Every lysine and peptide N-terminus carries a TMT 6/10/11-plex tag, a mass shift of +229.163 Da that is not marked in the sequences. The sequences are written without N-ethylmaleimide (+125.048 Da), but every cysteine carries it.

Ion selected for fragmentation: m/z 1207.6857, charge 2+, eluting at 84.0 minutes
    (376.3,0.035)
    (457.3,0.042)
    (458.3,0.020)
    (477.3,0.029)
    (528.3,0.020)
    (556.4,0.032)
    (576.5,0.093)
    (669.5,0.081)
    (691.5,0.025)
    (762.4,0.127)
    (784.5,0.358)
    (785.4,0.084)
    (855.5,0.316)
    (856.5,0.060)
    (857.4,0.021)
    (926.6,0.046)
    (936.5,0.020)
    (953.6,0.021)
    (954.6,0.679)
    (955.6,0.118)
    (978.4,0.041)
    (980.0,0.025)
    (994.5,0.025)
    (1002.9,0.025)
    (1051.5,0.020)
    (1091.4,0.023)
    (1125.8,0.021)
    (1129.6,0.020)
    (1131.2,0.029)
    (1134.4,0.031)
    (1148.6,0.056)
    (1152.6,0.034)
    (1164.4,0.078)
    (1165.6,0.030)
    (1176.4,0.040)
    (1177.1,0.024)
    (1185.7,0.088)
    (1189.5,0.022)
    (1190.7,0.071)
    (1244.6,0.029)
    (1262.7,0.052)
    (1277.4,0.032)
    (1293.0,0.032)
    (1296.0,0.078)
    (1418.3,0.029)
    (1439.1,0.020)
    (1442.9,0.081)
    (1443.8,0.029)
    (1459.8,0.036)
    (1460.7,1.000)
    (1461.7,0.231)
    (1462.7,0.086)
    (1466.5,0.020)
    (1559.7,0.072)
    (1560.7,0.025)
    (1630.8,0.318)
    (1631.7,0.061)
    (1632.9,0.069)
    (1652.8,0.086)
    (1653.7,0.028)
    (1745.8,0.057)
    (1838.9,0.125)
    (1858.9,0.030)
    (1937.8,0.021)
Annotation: 376.3 y(1), 477.3 y(2), 576.5 y(3), 691.5 y(4), 762.4 y(5), 978.4 y(7), 1148.6 y(9), 1262.7 y(10), 1460.7 y(12), 1559.7 y(13), 1630.8 y(14), 1745.8 y(15), 1858.9 y(16), 457.3 b(2), 556.4 b(3), 669.5 b(4), 784.5 b(5), 855.5 b(6), 954.6 b(7), 1051.5 b(8), 1152.6 b(9), 1652.8 b(14), 1838.9 b(16), 1244.6 y(10)-H2O, 1442.9 y(12)-H2O, 936.5 b(7)-H2O, 528.3 a(3), 926.6 a(7), 785.4 b(5) 13C, 856.5 b(6) 13C, 955.6 b(7) 13C, 1461.7 y(12) 13C, 1560.7 y(13) 13C, 1631.7 y(14) 13C, 1653.7 b(14) 13C
Peptide: VQVLDAVPTNGLTDADVTK, 99%
PTMs: only the fixed ones
Formula: C100[13C]8H182N24[15N]2O35
Precursor error: +4.1 ppm
Cleavages seen: 15 of 18
Protein match: 1-acyl-sn-glycerol-3-phosphate acyltransferase beta (Agpat2, Q8K3K7)
Residues: 225-243
Neutral mass: 2413.357 Da
Order not shown by the fragments: V1-Q2, G11-L12, T13-D14

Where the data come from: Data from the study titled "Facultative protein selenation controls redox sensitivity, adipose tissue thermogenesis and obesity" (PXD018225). Organism of origin: Mus musculus. Proteins were proteolysed with trypsin. Which instrument and fragmentation? LTQ Orbitrap Velos and CID. Fragments were measured at unit resolution, so match them within 0.5 m/z.